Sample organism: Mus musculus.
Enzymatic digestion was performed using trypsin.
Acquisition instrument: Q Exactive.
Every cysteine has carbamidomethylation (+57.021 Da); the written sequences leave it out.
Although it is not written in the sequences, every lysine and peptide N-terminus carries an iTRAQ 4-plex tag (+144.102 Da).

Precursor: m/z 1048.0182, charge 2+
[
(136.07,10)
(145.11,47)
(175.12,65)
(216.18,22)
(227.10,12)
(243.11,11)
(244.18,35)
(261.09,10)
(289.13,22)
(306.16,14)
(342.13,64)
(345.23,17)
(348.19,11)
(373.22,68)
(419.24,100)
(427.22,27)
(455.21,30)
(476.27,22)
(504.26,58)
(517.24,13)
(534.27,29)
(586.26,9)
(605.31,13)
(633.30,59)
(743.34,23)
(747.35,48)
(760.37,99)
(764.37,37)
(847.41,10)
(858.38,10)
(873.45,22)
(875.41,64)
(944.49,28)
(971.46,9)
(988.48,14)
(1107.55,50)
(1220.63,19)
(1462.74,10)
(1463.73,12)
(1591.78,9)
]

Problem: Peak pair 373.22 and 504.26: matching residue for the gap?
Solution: gap=131.04; residue=methionine (M); residue mass=131.04

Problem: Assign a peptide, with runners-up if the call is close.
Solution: VEMENQIYAIPEDIMR
Assignment confidence: secure
Lower-ranked matches: none in contention

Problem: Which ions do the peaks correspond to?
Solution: y1 (175.12), y2 (306.16), y3 (419.24), y4 (534.27), y6 (760.37), y7 (873.45), y8 (944.49), y9 (1107.55), y10 (1220.63), y12 (1462.74), y13 (1591.78), b1 (244.18), b2 (373.22), b3 (504.26), b4 (633.30), b5 (747.35), b6 (875.41), b7 (988.48), y2-NH3 (289.13), y4-NH3 (517.24), y6-NH3 (743.34), b6-NH3 (858.38), b7-NH3 (971.46), a1 (216.18), a2 (345.23), a3 (476.27), a4 (605.31), a6 (847.41), internal PE (227.10), internal NQ (243.11), internal EM (261.09), internal PED (342.13), internal IYA (348.19), internal IPED (455.21), internal PEDIM (586.26), immonium Y (136.07), cleaved tag (145.11), y12+i (1463.73)

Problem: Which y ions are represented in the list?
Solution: y1, y2, y3, y4, y6, y7, y8, y9, y10, y12 and y13.

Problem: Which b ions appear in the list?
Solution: b1, b2, b3, b4, b5, b6 and b7.